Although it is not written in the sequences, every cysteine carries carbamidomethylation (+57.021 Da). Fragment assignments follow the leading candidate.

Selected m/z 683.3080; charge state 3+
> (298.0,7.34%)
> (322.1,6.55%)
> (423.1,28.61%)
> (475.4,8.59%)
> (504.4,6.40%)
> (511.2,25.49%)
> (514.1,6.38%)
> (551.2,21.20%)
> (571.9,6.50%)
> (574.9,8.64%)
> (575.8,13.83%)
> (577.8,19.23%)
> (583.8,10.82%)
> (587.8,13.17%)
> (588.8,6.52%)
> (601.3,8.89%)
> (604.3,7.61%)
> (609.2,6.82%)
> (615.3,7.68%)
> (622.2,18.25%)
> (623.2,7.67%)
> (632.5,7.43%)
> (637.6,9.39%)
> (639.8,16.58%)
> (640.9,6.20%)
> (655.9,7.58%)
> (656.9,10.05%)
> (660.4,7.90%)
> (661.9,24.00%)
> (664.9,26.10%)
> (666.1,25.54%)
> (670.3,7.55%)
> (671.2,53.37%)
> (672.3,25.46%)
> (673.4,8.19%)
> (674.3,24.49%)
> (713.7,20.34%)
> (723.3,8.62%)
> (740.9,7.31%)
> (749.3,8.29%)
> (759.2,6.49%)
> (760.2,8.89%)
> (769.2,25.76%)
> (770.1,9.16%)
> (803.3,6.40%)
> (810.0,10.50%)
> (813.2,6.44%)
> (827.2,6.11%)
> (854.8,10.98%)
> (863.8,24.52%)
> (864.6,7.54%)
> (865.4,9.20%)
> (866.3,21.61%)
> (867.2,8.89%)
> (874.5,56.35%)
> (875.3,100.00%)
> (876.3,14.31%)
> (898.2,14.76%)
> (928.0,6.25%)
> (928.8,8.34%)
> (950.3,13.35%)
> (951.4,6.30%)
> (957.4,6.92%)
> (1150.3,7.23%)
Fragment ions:
| m/z | ion |
|---|---|
| 322.1 | y2 |
| 423.1 | y3 |
| 551.2 | y4 |
| 622.2 | y5 |
| 769.2 | y6 |
| 898.2 | y7 |
| 514.1 | y8²⁺ |
| 875.3 | y14²⁺ |
| 674.3 | b6 |
| 803.3 | b7 |
| 950.3 | b8 |
| 1150.3 | b10 |
| 575.8 | b10²⁺ |
| 713.7 | b12²⁺ |
| 749.3 | b13²⁺ |
| 813.2 | b14²⁺ |
| 863.8 | b15²⁺ |
| 604.3 | y5-H2O |
| 760.2 | y12-H2O²⁺ |
| 866.3 | y14-H2O²⁺ |
| 854.8 | b15-H2O²⁺ |
| 511.2 | b5 or b9²⁺ |
| 770.1 | y6+i |
| 951.4 | b8+i |
Putative IDs:
* NPSLVYEM(+15.99)AEEM(+15.99)AQTFR: 0.99
Elemental formula: C87H134N22O31S2
Error: -0.2 ppm
Share of listed intensity explained: 46%
Bond coverage: 11 of 16
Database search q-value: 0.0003
Measured neutral mass: 2046.902 Da

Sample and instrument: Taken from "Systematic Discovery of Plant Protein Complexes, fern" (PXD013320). Species: Ceratopteris richardii. The peptides come from proteins digested with trypsin. Measured on Orbitrap Fusion. Fragment m/z values are accurate only to about 0.5.